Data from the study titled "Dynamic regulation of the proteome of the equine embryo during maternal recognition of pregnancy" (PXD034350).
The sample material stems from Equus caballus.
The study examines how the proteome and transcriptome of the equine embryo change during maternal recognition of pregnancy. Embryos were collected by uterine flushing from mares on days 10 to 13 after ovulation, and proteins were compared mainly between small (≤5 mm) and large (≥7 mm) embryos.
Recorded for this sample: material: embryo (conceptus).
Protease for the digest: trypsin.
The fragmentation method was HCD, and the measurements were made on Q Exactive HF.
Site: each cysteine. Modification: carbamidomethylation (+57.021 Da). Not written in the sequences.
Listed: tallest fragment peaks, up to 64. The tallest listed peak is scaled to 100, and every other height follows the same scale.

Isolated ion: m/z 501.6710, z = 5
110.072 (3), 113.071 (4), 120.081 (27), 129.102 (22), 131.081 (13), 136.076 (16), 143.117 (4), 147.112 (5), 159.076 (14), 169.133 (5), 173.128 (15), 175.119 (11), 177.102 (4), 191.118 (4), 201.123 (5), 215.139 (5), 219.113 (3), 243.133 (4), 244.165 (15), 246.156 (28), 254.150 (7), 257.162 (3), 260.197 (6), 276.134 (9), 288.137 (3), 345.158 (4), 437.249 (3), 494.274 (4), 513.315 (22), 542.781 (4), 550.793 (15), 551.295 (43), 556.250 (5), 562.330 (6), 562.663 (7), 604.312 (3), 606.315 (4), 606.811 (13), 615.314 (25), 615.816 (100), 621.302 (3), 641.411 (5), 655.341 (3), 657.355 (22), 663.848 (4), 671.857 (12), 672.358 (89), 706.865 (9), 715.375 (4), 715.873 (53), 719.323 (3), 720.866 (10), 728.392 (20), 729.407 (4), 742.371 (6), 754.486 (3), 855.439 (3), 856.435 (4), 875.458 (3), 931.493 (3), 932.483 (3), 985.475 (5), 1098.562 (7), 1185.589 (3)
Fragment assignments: 615.816: b11++; 513.315: y4; 129.102: a1; 136.076: Imm-Y; 606.811: b11-H2O++; 175.119: y1; 562.663: y14+++ M+1; 562.330: y14+++; 556.250: b5; 641.411: y5; 345.158: b3; 754.486: y6; 257.162: y4++; 932.483: b16++; 288.137: b2; 655.341: internal PGKKED; 719.323: b6
Assignment: (carb)-IMGPNYTPGKKEDLYLKPIQR
Confidence: good, 90%
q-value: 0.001; Source protein: Elongation factor 2 (EEF2, A0A3Q2IB08); Location: 429-449; Residues the ladder does not order: I1-M2, P4-N5, P8-K11, E12-Y15, P18-Q20